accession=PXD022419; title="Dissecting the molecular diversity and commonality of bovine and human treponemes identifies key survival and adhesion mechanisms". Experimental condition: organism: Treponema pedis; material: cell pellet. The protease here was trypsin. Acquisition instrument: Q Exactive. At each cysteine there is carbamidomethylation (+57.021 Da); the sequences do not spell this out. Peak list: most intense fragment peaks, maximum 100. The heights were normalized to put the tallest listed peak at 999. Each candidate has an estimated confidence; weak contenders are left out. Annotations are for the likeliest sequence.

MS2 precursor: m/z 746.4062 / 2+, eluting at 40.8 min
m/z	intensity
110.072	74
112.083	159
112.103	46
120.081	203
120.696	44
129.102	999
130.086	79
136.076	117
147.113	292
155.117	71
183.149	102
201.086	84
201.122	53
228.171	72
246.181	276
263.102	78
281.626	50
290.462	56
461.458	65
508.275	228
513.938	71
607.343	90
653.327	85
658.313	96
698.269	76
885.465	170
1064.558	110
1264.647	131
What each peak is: y1+ at 147.113, y2+ at 246.181, y4+ at 508.275, y5+ at 607.343, y10+ at 1064.558, y12+ at 1264.647, b2+ at 228.171, b9+ at 885.465, y1-H2O+ at 129.102, y1-NH3+ at 130.086, AE internal at 201.086, FD internal at 263.102, immonium F at 120.081
Best candidate: KVAEGSEALVFDVK 90%
PTMs: none
Chemical formula: C67H110N16O22
Explained intensity: 71%
Protein: thymidine phosphorylase (pdp, S6A0K3)
Location: 193-206
Precursor neutral mass: 1490.798 Da
Order taken from the database: K1-V2, A3-E4, G5-L9, F11-D12